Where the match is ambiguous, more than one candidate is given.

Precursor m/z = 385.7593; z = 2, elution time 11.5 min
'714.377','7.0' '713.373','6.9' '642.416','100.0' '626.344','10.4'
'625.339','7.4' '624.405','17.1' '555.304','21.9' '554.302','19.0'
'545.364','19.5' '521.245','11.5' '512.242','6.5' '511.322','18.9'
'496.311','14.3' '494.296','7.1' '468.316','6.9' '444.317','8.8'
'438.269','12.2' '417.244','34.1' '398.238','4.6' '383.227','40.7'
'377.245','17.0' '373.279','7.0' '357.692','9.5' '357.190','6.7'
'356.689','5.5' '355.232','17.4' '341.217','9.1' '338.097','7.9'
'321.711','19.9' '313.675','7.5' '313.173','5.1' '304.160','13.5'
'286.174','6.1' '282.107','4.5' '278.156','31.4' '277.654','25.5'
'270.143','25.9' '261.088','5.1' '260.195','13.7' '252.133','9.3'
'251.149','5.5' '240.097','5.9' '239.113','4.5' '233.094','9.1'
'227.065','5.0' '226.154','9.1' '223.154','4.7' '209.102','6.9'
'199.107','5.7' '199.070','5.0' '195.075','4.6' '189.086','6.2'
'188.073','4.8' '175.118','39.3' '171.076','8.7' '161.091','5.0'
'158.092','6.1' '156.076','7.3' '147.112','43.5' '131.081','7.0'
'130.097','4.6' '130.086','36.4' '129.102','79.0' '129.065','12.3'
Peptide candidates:
* KPTALLK (99%)
Molecular formula: C36H67N9O9; Calculated monoisotopic mass: 769.5062 Da; Intensity explained: 52%; Bond coverage: 6 of 6; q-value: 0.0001; Protein match: Titin (Ttn, A2ASS6); Taxon: Mus musculus; Measured neutral mass: 769.504 Da; Residues the ladder does not order: none
Peaks accounted for:
129.10  y1-H2O
130.09  y1-NH3
147.11  y1
226.15  b2
252.13  internal PTA-H2O
260.20  y2
270.14  internal PTA
286.17  internal TAL
321.71  y6 2+
373.28  y3
377.25  prec-NH3 2+
383.23  internal PTAL
398.24  b4
444.32  y4
494.30  b5-NH3
496.31  internal PTALL
511.32  b5
545.36  y5
624.41  b6
642.42  y6

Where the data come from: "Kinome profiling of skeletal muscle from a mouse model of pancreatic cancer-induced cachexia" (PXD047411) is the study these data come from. The sample was obtained from Mus musculus. Recorded for this sample: strain: C57BL/6J; material: quadriceps muscle; extract: multiplexed kinase inhibitor bead enrichment. Digestion: trypsin. The instrument was Q Exactive HF, and the fragmentation method was HCD.